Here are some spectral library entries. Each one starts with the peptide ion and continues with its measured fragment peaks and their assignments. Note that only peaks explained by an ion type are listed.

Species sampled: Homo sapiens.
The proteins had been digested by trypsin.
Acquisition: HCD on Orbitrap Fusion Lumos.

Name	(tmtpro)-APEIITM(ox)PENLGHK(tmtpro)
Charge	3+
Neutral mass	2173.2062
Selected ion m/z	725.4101
- 294.694[0.21] <y2++>
- 305.214[0.39] <intact tag>
- 323.203[0.17] <y3++>
- 341.146[0.36] <int PEN>
- 348.258[0.21] <a1>
- 376.252[0.91] <b1>
- 451.320[0.50] <y1>
- 549.816[0.62] <y7++>
- 588.380[0.46] <y2>
- 602.348[0.72] <b3>
- 645.401[0.85] <y3>
- 704.078[0.66] <precursor-CH4SO+++>
- 715.432[1.00] <b4>
- 758.485[0.20] <y4>
- 828.516[0.60] <b5>
- 872.524[0.21] <y5>
- 911.551[0.25] <b6-H2O>
- 929.563[0.52] <b6>
- 1076.592[0.28] <b7>
- 1098.625[0.61] <y7>
$$$$
ID confidence: confident, 99%

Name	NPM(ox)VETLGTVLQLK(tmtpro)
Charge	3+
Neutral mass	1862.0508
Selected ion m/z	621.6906
- 242.150[0.16] <int LQ>
- 305.214[0.06] <intact tag>
- 344.163[0.07] <int PM(ox)V>
- 359.138[0.07] <b3>
- 451.320[1.00] <y1>
- 458.207[0.11] <b4>
- 473.206[0.11] <int PM(ox)VE>
- 564.404[0.75] <y2>
- 587.249[0.12] <b5>
- 630.397[0.07] <y9-NH3++>
- 670.286[0.07] <b6-H2O>
- 675.436[0.30] <y3-NH3>
- 688.297[0.18] <b6>
- 692.463[0.27] <y3>
- 783.370[0.10] <b7-H2O>
- 801.380[0.11] <b7>
- 805.547[0.14] <y4>
- 858.402[0.11] <b8>
- 941.439[0.35] <b9-H2O>
- 959.451[0.15] <b9>
- 1040.507[0.12] <b10-H2O>
$$$$
ID confidence: fairly confident, 95%

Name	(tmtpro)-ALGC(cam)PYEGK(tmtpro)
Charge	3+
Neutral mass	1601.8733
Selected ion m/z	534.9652
- 136.076[0.10] <imm(Y)>
- 226.164[0.03] <y1++>
- 233.128[0.60] <int PY-CO>
- 254.675[0.03] <y2++>
- 261.123[0.15] <int PY>
- 293.113[0.03] <int YE>
- 305.214[0.11] <intact tag>
- 348.257[0.04] <a1>
- 376.252[0.26] <b1>
- 390.166[0.10] <int PYE>
- 449.254[0.06] <y5++>
- 451.320[0.19] <y1>
- 489.336[0.29] <b2>
- 508.342[0.79] <y2>
- 546.357[0.44] <b3>
- 619.374[0.13] <y3-H2O>
- 637.384[0.57] <y3>
- 678.393[0.38] <a4>
- 706.387[1.00] <b4>
- 800.447[0.20] <y4>
- 897.499[0.09] <y5>
$$$$
ID confidence: confident, 99%